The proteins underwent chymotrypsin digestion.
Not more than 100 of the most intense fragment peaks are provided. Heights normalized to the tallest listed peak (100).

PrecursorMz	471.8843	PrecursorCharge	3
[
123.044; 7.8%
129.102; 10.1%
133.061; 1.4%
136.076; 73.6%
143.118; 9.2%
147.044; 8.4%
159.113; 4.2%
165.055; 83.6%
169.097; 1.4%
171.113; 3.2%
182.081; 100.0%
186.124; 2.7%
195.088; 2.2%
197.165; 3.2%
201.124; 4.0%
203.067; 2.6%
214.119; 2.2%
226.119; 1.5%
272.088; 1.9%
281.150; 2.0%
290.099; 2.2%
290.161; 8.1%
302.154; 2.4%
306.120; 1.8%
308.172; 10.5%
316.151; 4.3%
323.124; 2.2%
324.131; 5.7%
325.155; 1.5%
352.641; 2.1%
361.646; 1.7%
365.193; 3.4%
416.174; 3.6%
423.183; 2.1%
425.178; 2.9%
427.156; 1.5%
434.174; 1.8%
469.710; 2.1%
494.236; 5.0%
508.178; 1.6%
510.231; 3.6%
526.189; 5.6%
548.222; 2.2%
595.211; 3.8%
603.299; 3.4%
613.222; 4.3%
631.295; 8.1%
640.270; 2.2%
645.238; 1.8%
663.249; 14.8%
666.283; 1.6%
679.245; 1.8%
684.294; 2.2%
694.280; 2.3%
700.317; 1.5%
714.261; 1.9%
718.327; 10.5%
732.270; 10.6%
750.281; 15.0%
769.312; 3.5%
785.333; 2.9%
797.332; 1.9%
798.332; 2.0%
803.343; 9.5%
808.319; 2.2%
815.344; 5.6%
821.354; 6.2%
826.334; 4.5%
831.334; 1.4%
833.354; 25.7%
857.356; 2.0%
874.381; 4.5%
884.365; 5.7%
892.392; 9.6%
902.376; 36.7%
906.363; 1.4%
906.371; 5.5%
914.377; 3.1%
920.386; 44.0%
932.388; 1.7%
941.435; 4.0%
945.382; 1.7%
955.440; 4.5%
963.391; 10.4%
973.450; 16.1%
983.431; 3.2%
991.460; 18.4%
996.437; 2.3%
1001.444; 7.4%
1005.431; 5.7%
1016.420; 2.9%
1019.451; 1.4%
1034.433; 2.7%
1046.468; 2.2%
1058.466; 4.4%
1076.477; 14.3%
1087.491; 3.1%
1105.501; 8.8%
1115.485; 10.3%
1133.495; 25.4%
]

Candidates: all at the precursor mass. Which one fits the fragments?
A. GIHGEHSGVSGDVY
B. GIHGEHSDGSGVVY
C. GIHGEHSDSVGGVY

Answer: C (GIHGEHSDSVGGVY).

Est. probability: 99%
Ions assigned:
182.081 → y1
281.150 → y2
171.113 → b2
308.172 → b3
365.193 → b4
494.236 → b5
631.295 → b6
316.151 → b6++
718.327 → b7
833.354 → b8
920.386 → b9
1019.451 → b10
510.231 → b10++
1076.477 → b11
1133.495 → b12
290.161 → b3-H2O
700.317 → b7-H2O
815.344 → b8-H2O
902.376 → b9-H2O
1001.444 → b10-H2O
1058.466 → b11-H2O
1115.485 → b12-H2O
143.118 → a2
603.299 → a6
892.392 → a9
991.460 → a10
1105.501 → a12
195.088 → internal HG
203.067 → internal SD
214.119 → internal VGG
272.088 → internal SDS-H2O
290.099 → internal SDS
306.120 → internal HGE-H2O
324.131 → internal HGE
427.156 → internal HSDS
136.076 → Y immonium